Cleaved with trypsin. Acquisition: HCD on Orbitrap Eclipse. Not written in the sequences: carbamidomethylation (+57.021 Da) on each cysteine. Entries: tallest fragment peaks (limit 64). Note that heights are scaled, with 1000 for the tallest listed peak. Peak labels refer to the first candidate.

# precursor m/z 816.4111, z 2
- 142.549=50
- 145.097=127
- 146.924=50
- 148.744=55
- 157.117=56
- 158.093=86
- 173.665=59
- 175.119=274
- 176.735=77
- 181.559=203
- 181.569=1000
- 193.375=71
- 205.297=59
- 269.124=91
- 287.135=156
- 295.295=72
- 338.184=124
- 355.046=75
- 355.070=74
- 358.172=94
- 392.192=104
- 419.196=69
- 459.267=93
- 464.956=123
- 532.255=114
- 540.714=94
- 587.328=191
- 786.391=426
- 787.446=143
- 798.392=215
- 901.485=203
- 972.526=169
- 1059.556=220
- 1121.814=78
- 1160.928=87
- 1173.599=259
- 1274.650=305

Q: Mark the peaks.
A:
175.119: y1
459.267: y3
587.328: y4
787.446: y6
901.485: y7
972.526: y8
1059.556: y9
1173.599: y10
1274.650: y11
287.135: b3
358.172: b4
158.093: y1-NH3
269.124: b3-H2O
145.097: a2

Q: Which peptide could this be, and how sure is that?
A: TANATNSANTVQK(+42.01)NR (firm)

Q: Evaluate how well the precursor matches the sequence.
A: Calc. m/z 816.4084, error +3.3 ppm.

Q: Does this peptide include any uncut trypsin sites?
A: None were missed.

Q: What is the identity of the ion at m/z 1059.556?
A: The peak at m/z 1059.556 comes from y9, that is, the last 9 residues (SANTVQKNR), charge 1+.